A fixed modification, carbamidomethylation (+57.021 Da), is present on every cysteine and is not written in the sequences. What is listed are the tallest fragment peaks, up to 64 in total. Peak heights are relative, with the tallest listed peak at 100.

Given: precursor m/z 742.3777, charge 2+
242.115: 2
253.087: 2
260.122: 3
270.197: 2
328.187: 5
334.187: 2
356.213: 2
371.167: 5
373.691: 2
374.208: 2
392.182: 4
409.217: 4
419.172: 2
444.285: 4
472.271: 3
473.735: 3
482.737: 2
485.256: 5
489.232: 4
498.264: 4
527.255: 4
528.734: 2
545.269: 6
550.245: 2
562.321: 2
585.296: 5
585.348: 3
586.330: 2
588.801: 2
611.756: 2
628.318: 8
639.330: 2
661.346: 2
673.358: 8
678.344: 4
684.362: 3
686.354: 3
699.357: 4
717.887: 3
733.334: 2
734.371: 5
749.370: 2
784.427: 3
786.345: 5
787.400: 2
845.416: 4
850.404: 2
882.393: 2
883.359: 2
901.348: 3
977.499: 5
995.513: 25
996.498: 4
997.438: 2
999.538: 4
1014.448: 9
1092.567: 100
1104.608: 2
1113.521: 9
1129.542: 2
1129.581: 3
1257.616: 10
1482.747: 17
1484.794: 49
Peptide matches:
1. IDYPPDVVEHATK (90%)
Modifications: none | Elemental formula: C67H102N16O22 | Precursor mass error: +3.6 ppm | Backbone bonds with an ion: 5 of 12 | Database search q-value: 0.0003 | Protein match: Inter-alpha-trypsin inhibitor heavy chain H5 (Itih5, Q8BJD1) | Residues: 488-500 | Species: Mus musculus
What each peak is:
1092.567,y10
995.513,y9
628.318,y11^2
977.499,y9-18
328.187,internal-VVE
585.296,y5
489.232,b4
498.264,y9^2
392.182,b3
684.362,y6

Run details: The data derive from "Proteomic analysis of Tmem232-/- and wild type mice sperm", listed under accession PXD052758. The sample originates from Mus musculus. Recorded for this sample: material: sperm from caudal epididymis; time: 8 weeks old; multiplexed genotypes: Tmem232 knockout and wild type. Digestion of the proteins employed trypsin. Acquisition was done on timsTOF Pro. Fragment peaks have been charge-reduced to 1+ wherever their charge could be determined.